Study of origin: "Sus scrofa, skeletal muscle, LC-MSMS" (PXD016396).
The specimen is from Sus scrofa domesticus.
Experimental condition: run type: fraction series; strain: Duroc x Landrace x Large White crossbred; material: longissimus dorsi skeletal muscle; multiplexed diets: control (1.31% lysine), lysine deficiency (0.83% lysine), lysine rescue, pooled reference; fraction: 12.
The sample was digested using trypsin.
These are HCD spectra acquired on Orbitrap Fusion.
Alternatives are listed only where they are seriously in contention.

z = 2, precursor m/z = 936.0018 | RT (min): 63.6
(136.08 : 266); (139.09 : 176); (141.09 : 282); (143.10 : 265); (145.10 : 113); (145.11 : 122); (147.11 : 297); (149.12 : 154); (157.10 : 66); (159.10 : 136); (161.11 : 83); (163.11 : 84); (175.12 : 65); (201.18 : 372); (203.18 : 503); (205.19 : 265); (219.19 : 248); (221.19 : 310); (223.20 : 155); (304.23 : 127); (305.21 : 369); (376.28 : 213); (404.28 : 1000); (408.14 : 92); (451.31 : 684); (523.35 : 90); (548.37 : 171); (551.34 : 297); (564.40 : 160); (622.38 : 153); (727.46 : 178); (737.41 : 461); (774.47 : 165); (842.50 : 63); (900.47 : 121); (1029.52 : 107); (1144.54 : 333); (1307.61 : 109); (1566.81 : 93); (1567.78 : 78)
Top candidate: [iTRAQ8plex]-VFADYEDYIK[iTRAQ8plex]
Estimated probability: 0.99
PTMs: an iTRAQ 8-plex tag on the N-terminus and an iTRAQ 8-plex tag on K10 | Molecular formula: C74[13C]14H131N17[15N]2O25 | Calculated monoisotopic mass: 1869.9974 Da | Precursor mass error: -4.5 ppm | Intensity explained: 48% | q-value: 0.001 | Precursor neutral mass: 1869.989 Da | Residues the ladder does not order: none
Interpreted peaks: 136.08 -> Y immonium, 376.28 -> a1, 404.28 -> b1, 408.14 -> int DYE, 451.31 -> y1, 523.35 -> a2, 551.34 -> b2, 564.40 -> y2, 622.38 -> b3, 727.46 -> y3, 737.41 -> b4, 842.50 -> y4, 900.47 -> b5, 1029.52 -> b6, 1144.54 -> b7, 1307.61 -> b8